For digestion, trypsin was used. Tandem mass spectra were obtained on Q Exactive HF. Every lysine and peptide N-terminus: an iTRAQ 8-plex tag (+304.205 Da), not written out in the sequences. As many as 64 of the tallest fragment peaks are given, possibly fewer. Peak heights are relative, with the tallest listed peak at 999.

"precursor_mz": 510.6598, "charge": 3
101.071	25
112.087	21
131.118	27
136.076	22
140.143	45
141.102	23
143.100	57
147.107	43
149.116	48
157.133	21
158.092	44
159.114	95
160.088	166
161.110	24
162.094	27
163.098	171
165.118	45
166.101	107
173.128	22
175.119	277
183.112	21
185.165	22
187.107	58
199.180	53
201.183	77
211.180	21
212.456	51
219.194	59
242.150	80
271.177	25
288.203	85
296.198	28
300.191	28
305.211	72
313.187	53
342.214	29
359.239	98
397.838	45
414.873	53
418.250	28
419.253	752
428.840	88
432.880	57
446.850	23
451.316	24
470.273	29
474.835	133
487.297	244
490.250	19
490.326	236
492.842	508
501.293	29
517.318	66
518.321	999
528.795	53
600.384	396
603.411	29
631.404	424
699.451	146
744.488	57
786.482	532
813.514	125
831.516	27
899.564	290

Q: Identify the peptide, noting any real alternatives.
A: NVLISVLQAIR (secure, 99%)

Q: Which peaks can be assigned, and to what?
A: 101.07 imm(Q) | 112.09 imm(R-NH3) | 158.09 y1-NH3 | 175.12 y1 | 187.11 internal-SV | 242.15 internal-LQ | 271.18 y2-NH3 | 288.20 y2 | 300.19 internal-ISV | 305.21 whole tag | 313.19 internal-LQA | 342.21 y3-NH3 | 359.24 y3 | 419.25 b1 | 470.27 y4-NH3 | 487.30 y4 | 490.33 a2 | 501.29 b2-NH3 | 518.32 b2 | 600.38 y5 | 603.41 a3 | 631.40 b3 | 699.45 y6 | 744.49 b4 | 786.48 y7 | 813.51 b5-H2O | 831.52 b5 | 899.56 y8

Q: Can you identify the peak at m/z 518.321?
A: m/z 518.321: b2, the first 2 residues (NV), charge 1+.

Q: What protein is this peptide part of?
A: Cytoplasmic FMR1-interacting protein (A0A3Q1ETK9), residues 503 to 513 (not unique: other genes encoding it, 1).